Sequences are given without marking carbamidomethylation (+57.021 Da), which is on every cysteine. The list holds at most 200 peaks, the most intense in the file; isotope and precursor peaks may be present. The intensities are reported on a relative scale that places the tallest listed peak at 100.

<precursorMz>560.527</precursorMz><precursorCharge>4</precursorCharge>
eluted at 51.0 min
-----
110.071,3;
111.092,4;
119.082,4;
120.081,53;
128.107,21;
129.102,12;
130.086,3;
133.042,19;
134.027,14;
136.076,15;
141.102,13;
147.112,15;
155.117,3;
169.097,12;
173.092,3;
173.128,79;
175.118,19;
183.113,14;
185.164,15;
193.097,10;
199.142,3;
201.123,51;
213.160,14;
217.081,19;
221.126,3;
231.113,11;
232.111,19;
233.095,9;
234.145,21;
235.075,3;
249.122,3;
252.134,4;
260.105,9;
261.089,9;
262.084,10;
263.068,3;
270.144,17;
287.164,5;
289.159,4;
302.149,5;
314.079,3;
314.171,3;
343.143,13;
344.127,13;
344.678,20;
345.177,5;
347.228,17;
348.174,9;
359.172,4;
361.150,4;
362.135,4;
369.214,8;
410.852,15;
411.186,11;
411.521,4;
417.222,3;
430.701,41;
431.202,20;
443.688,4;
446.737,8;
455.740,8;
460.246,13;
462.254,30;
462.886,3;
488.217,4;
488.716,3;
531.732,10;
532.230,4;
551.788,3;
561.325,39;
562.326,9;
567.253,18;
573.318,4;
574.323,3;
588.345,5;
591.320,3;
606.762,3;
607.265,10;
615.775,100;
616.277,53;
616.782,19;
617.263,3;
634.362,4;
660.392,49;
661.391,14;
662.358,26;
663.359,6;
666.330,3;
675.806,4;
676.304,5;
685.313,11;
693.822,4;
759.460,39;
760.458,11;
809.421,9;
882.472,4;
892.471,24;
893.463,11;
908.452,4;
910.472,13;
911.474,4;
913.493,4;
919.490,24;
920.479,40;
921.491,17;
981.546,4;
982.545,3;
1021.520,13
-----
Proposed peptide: RGYITAFTVPASDGDDRNQR, confident
Modifications: none; Chemical formula: C94H147N31O33; Calculated mass: 2238.0778 Da; Explained intensity: 39%; Bonds covered: 13 of 19; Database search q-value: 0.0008; Observed mass: 2238.079 Da
Annotated peaks: y1 +R 175.118; y3 +NQ 417.222; y4 +R 573.318; y4(2+) 287.164; y5(2+) +D 344.678; y7(2+) +GD 430.701; y8(2+) +D 488.217; y9(2+) +S 531.732; y10(2+) +A 567.253; y11(2+) +P 615.775; y11(3+) 410.852; b5 591.320; b6 +A 662.358; b7 +F 809.421; b8 +T 910.472; b8(2+) 455.740; y11-H2O(2+) 606.762; y11-NH3(2+) 607.265; b8-H2O 892.471; b8-NH3 893.463; b8-H2O(2+) 446.737; a6 634.362; TVPA internal 369.214; Imm-F 120.081; Imm-Y 136.076; y5(2+) M+1 345.177; y11(3+) M+1 411.186; y11(3+) M+2 411.521; y7(2+) M+1 431.202; y8(2+) M+1 488.716; y9(2+) M+1 532.230; y11(2+) M+1 616.277; y11(2+) M+2 616.782; b6 M+1 663.359; b8 M+1 911.474

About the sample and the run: Conditions of this sample: organism: Mycobacterium smegmatis; material: cell lysate immunoprecipitate; treatment: anti-FLAG pull-down; time: 12 h growth. Proteolysis: trypsin. Instrument used: orbitrap. Fragmentation used: HCD.